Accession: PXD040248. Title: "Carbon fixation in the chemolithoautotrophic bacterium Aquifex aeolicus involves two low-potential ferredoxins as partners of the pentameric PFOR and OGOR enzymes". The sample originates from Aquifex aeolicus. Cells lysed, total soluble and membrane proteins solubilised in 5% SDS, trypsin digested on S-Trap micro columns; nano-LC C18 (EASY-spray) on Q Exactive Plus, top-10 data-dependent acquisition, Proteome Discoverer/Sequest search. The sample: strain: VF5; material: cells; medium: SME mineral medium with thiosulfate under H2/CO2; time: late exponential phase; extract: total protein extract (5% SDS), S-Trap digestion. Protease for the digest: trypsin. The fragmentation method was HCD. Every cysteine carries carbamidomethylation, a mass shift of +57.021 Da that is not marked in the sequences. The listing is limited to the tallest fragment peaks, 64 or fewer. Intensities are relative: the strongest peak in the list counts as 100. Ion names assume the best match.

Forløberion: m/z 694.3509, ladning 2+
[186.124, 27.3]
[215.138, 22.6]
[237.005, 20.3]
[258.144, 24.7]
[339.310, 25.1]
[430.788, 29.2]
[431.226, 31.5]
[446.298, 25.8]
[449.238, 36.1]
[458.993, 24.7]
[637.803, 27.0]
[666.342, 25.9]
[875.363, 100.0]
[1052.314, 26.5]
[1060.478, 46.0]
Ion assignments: internal GK 186.124; b2 215.138; y2-H2O 258.144; y11^2+ 637.803; y7 875.363; y9 1060.478
Proposed peptide: ITLGKPEDEEEK [highly likely, 90%]
Modified residues: none; Elemental formula: C59H98N14O24; Calculated monoisotopic mass: 1386.6878 Da; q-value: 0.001; Source protein: HD domain-containing protein (aq_1910, O67745); Position in protein: 137-148